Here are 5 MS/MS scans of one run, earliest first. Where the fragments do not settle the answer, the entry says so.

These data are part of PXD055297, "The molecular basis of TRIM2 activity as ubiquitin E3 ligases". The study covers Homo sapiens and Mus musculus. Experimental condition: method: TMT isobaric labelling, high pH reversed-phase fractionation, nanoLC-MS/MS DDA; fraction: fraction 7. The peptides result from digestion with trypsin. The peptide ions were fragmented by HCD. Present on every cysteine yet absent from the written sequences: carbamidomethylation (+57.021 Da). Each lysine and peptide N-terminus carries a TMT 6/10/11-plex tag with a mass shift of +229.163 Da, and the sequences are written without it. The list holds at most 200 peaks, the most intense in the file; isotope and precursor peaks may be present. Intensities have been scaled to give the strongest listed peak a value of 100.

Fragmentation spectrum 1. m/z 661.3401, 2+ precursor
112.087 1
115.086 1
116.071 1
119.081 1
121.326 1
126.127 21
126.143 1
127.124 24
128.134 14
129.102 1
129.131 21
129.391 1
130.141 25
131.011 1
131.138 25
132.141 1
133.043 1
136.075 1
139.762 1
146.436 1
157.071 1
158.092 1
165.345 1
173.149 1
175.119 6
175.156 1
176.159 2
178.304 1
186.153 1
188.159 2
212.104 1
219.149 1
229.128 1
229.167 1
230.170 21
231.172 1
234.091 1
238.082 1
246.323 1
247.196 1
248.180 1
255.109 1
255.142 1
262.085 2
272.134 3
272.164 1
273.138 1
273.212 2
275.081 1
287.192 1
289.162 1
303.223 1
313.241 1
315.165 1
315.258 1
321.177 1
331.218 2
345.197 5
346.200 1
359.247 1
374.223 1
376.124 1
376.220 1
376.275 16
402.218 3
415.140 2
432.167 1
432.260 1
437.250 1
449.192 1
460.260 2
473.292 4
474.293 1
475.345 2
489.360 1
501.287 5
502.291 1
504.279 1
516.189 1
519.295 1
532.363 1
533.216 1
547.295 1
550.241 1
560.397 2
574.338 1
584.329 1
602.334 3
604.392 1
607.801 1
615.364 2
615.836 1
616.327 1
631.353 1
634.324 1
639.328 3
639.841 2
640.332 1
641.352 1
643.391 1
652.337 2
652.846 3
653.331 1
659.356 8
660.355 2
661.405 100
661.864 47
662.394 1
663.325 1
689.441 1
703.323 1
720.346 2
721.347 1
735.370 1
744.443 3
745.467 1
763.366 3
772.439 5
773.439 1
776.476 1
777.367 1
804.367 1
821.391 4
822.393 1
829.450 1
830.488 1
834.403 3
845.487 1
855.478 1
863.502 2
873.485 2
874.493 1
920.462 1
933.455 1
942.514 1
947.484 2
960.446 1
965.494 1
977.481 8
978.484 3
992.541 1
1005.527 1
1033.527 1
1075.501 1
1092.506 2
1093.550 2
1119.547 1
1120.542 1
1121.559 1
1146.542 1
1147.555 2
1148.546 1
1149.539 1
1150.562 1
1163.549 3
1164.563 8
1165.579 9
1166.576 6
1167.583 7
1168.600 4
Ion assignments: 175.119 y1, 289.162 y2, 449.192 y3, 550.241 y4, 663.325 y5, 720.346 y6, 821.391 y7, 920.462 y8, 977.481 y9, 345.197 b1, 402.218 b2, 501.287 b3, 602.334 b4, 659.356 b5, 772.439 b6, 873.485 b7, 1033.527 b8, 1147.555 b9, 158.092 y1-NH3, 272.134 y2-NH3, 432.167 y3-NH3, 533.216 y4-NH3, 703.323 y6-NH3, 804.367 y7-NH3, 584.329 b4-H2O, 855.478 b7-H2O, 374.223 a2, 473.292 a3, 574.338 a4, 744.443 a6, 1005.527 a8, 652.337 parent-H2O++, 315.165 GVTG internal, 112.087 R-NH3 immonium, 133.043 C(cam) immonium, 230.170 tag ion, 126.127 reporter, 127.124 reporter, 128.134 reporter, 129.131 reporter, 130.141 reporter, 131.138 reporter, 132.141 reporter isotope, 231.172 tag ion isotope, 273.138 y2-NH3 isotope, 346.200 b1 isotope, 474.293 a3 isotope, 502.291 b3 isotope, 660.355 b5 isotope, 721.347 y6 isotope, 773.439 b6 isotope, 822.393 y7 isotope, 874.493 b7 isotope, 978.484 y9 isotope
Interpretation: DGVTGITCNR
Match confidence: 80%
Other contenders: DGVTGLTCNR [15%]
The sequence fits with Ile and with Leu.

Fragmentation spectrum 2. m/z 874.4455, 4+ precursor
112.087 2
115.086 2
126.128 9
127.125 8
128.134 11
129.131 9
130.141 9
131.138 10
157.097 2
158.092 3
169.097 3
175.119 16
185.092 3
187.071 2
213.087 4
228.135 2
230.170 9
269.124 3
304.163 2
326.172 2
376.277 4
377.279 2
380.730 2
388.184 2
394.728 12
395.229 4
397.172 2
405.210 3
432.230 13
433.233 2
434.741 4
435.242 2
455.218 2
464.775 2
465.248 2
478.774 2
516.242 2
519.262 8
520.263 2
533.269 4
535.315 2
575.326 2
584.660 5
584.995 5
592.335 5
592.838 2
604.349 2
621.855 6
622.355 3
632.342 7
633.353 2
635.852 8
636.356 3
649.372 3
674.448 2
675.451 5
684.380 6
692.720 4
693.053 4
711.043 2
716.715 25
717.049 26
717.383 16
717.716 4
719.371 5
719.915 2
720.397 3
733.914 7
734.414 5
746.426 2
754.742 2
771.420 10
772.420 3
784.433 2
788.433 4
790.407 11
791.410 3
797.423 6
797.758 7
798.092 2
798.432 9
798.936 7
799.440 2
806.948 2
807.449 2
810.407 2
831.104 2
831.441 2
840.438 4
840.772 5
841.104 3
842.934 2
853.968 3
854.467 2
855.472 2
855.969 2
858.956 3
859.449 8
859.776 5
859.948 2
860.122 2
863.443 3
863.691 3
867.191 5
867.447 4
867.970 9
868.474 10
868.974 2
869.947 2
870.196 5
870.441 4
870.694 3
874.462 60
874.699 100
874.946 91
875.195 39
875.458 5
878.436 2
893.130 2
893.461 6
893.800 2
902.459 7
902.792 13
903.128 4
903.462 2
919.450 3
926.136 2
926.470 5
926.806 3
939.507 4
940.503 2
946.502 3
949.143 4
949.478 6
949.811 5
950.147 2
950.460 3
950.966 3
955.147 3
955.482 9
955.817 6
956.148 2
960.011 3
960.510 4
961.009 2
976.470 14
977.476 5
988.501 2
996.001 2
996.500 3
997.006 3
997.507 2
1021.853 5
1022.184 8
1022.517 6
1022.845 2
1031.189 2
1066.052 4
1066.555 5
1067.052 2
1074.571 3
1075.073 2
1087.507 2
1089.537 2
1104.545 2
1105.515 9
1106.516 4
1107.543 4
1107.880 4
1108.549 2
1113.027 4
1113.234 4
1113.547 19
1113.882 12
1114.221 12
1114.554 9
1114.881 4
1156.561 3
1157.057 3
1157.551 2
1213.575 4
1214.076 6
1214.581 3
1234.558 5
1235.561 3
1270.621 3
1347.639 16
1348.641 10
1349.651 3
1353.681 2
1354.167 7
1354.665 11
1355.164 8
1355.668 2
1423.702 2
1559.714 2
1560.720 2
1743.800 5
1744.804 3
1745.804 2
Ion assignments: 175.119 y1, 304.163 y2, 405.210 y3, 533.269 y4, 719.371 y6, 790.407 y7, 919.450 y8, 976.470 y9, 1105.515 y10, 1234.558 y11, 1347.639 y12, 1559.714 y14, 1743.800 y16, 950.460 y17++, 1156.561 y21++, 1213.575 y22++, 1354.167 y25++, 1021.853 y28+++, 432.230 b2, 519.262 b3, 632.342 b4, 394.728 b5++, 478.774 b7++, 535.315 b8++, 592.335 b9++, 635.852 b10++, 684.380 b11++, 733.914 b12++, 798.432 b13++, 584.660 b14+++, 1074.571 b18++, 716.715 b18+++, 797.423 b20+++, 840.438 b21+++, 859.449 b22+++, 902.459 b23+++, 926.136 b24+++, 955.147 b25+++, 158.092 y1-NH3, 388.184 y3-NH3, 516.242 y4-NH3, 1087.507 y10-H2O, 771.420 b5-NH3, 868.474 b6-NH3, 434.741 b6-NH3++, 939.507 b7-NH3, 867.970 b14-NH3++, 960.011 b16-NH3++, 1066.052 b18-NH3++, 1423.702 b25-NH3++, 604.349 a4, 869.947 parent-H2O++++, 870.196 parent-NH3++++, 157.097 SP-CO internal, 169.097 PA internal, 185.092 SP internal, 187.071 EG internal, 213.087 PD internal, 228.135 LN internal, 326.172 PVE internal, 397.172 PSPD internal, 455.218 PDLE internal, 112.087 R-NH3 immonium, 230.170 tag ion, 126.128 reporter, 127.125 reporter, 128.134 reporter, 129.131 reporter, 130.141 reporter, 131.138 reporter, 395.229 b5++ isotope, 433.233 b2 isotope, 435.242 b6-NH3++ isotope, 520.263 b3 isotope, 584.995 b14+++ isotope, 592.838 b9++ isotope, 636.356 b10++ isotope, 717.049 b18+++ isotope, 717.383 b18+++ 2nd isotope, 717.716 b18+++ 3rd isotope, 734.414 b12++ isotope, 772.420 b5-NH3 isotope, 791.410 y7 isotope, 797.758 b20+++ isotope, 798.092 b20+++ 2nd isotope, 798.936 b13++ isotope, 799.440 b13++ 2nd isotope, 840.772 b21+++ isotope, 841.104 b21+++ 2nd isotope, 859.776 b22+++ isotope, 870.441 parent-NH3++++ isotope, 870.694 parent-NH3++++ 2nd isotope, 902.792 b23+++ isotope, 903.128 b23+++ 2nd isotope, 903.462 b23+++ 3rd isotope, 926.470 b24+++ isotope, 926.806 b24+++ 2nd isotope, 940.503 b7-NH3 isotope, 950.966 y17++ isotope, 955.482 b25+++ isotope, 955.817 b25+++ 2nd isotope, 956.148 b25+++ 3rd isotope, 960.510 b16-NH3++ isotope, 961.009 b16-NH3++ 2nd isotope, 977.476 y9 isotope, 1022.184 y28+++ isotope, 1022.517 y28+++ 2nd isotope, 1022.845 y28+++ 3rd isotope, 1066.555 b18-NH3++ isotope, 1067.052 b18-NH3++ 2nd isotope, 1075.073 b18++ isotope, 1106.516 y10 isotope, 1157.057 y21++ isotope, 1157.551 y21++ 2nd isotope, 1214.076 y22++ isotope, 1214.581 y22++ 2nd isotope, 1235.561 y11 isotope, 1348.641 y12 isotope, 1349.651 y12 2nd isotope, 1354.665 y25++ isotope, 1355.164 y25++ 2nd isotope, 1355.668 y25++ 3rd isotope, 1560.720 y14 isotope, 1744.804 y16 isotope, 1745.804 y16 2nd isotope
Interpretation: SDSLRPALNSPVERPSPDLEEGEASVQTER
Match confidence: 99%
Calculated mass: 3493.7488 Da; Precursor error: +1.2 ppm; Backbone bonds with an ion: 25 of 29; Residues the ladder does not order: S1-D2, P6-A7, P15-S16, P17-D18

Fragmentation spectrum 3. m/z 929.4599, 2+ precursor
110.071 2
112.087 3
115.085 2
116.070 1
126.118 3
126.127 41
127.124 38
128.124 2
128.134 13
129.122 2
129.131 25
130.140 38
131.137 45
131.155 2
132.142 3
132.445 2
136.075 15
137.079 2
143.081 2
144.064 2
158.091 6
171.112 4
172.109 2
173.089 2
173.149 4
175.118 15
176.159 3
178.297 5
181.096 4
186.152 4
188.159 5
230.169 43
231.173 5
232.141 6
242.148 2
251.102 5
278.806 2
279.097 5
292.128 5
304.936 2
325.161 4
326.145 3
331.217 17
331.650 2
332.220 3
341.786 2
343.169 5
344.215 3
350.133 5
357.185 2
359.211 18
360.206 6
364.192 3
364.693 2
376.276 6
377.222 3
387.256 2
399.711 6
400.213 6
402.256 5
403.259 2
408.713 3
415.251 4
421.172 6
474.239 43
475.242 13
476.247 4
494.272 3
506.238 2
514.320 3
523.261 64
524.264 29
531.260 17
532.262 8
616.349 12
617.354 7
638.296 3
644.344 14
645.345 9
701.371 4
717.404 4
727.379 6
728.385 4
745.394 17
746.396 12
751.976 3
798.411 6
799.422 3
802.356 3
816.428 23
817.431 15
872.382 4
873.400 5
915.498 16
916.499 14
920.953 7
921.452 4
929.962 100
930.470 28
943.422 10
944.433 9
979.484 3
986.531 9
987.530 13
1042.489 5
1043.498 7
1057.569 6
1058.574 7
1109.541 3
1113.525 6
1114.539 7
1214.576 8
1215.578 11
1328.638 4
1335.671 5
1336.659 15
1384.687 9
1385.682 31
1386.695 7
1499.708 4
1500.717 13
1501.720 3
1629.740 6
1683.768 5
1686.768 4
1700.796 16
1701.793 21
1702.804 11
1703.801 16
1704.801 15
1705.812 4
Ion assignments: 175.118 y1, 232.141 y2, 523.261 y4, 638.296 y5, 872.382 y7, 943.422 y8, 1042.489 y9, 1113.525 y10, 1214.576 y11, 1384.687 y13, 1499.708 y14, 359.211 b1, 474.239 b2, 531.260 b3, 644.344 b4, 745.394 b5, 816.428 b6, 915.498 b7, 986.531 b8, 1057.569 b9, 1335.671 b11, 158.091 y1-NH3, 343.169 y3-NH3, 506.238 y4-NH3, 727.379 b5-H2O, 798.411 b6-H2O, 331.217 a1, 616.349 a4, 920.953 parent-NH3++, 115.085 AA-CO internal, 143.081 AA internal, 171.112 GL internal, 242.148 AVA internal, 251.102 YD-CO internal, 279.097 YD internal, 292.128 YQ internal, 350.133 AYD internal, 421.172 AAYD internal, 112.087 R-NH3 immonium, 136.075 Y immonium, 230.169 tag ion, 126.118 reporter, 126.127 reporter, 127.124 reporter, 128.124 reporter, 128.134 reporter, 129.131 reporter, 130.140 reporter, 131.137 reporter, 132.142 reporter isotope, 137.079 Y immonium isotope, 231.173 tag ion isotope, 332.220 a1 isotope, 475.242 b2 isotope, 476.247 b2 2nd isotope, 524.264 y4 isotope, 532.262 b3 isotope, 617.354 a4 isotope, 645.345 b4 isotope, 728.385 b5-H2O isotope, 746.396 b5 isotope, 799.422 b6-H2O isotope, 817.431 b6 isotope, 916.499 b7 isotope, 921.452 parent-NH3++ isotope, 944.433 y8 isotope, 1058.574 b9 isotope, 1215.578 y11 isotope
Interpretation: EDGLTAVAAYDYQGR
Match confidence: 99%
Calculated mass: 1856.9107 Da; Precursor error: -3.0 ppm; Backbone bonds with an ion: 13 of 14; Residues the ladder does not order: Y12-Q13

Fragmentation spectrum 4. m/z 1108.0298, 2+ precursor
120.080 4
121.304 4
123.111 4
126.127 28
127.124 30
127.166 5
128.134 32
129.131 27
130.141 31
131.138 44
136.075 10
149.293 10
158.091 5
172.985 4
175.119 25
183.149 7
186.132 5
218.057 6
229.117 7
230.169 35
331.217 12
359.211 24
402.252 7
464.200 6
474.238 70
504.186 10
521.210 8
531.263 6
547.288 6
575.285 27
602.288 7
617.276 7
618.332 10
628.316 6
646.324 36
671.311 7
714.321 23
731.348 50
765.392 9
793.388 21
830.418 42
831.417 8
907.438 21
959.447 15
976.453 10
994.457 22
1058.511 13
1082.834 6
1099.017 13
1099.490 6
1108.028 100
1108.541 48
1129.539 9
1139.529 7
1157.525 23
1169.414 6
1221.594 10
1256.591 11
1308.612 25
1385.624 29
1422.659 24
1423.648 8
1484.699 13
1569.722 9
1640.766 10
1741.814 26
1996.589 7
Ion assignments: 175.119 y1, 521.210 y4, 731.348 y6, 830.418 y7, 959.447 y8, 1058.511 y9, 1221.594 y10, 1308.612 y11, 1422.659 y12, 1569.722 y13, 1640.766 y14, 1741.814 y15, 359.211 b1, 474.238 b2, 575.285 b3, 646.324 b4, 793.388 b5, 907.438 b6, 994.457 b7, 1157.525 b8, 1256.591 b9, 1385.624 b10, 1484.699 b11, 158.091 y1-NH3, 504.186 y4-NH3, 617.276 y5-NH3, 714.321 y6-NH3, 602.288 y10-H2O++, 628.316 b4-H2O, 976.453 b7-H2O, 1139.529 b8-H2O, 331.217 a1, 547.288 a3, 765.392 a5, 1099.017 parent-H2O++, 1108.028 parent++, 218.057 GC internal, 229.117 VE internal, 120.080 F immonium, 136.075 Y immonium, 230.169 tag ion, 126.127 reporter, 127.124 reporter, 128.134 reporter, 129.131 reporter, 130.141 reporter, 131.138 reporter, 831.417 y7 isotope
Interpretation: EDTAFNSYVEVPIGCER
Match confidence: 99%
Calculated mass: 2214.0466 Da; Precursor error: -0.7 ppm; Backbone bonds with an ion: 13 of 16; Residues the ladder does not order: P12-I13, G14-E16

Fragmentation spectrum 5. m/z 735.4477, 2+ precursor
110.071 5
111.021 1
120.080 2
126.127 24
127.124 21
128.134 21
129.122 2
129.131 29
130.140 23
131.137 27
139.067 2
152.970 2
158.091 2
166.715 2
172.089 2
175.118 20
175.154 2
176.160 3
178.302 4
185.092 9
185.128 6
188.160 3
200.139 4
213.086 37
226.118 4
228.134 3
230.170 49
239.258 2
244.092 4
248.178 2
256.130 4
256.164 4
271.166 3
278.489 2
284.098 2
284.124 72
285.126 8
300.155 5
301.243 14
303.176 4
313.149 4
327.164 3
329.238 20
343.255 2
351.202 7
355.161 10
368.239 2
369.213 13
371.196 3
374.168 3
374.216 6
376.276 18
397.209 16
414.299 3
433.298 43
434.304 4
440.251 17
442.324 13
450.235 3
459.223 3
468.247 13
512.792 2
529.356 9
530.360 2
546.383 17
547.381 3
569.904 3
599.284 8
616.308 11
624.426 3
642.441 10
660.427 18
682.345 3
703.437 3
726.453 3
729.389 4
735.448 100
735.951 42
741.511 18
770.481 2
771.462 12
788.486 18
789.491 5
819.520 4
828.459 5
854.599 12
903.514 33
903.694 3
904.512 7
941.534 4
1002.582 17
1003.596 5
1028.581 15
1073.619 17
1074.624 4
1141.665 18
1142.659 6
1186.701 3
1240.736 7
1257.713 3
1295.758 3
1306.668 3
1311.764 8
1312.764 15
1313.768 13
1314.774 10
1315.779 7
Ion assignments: 175.118 y1, 616.308 y5, 729.389 y6, 828.459 y7, 941.534 y8, 1028.581 y9, 1141.665 y10, 329.238 b1, 442.324 b2, 529.356 b3, 642.441 b4, 741.511 b5, 854.599 b6, 1295.758 b10, 158.091 y1-NH3, 374.168 y3-NH3, 599.284 y5-NH3, 624.426 b4-H2O, 301.243 a1, 726.453 parent-H2O++, 735.448 parent++, 313.149 PQS internal, 230.170 tag ion, 126.127 reporter, 127.124 reporter, 128.134 reporter, 129.131 reporter, 130.140 reporter, 131.137 reporter, 530.360 b3 isotope, 735.951 parent++ isotope, 1142.659 y10 isotope
Interpretation: VLSLVIPQSER
Match confidence: 99%
Calculated mass: 1468.8816 Da; Precursor error: -0.5 ppm; Backbone bonds with an ion: 7 of 10; Residues the ladder does not order: P7-E10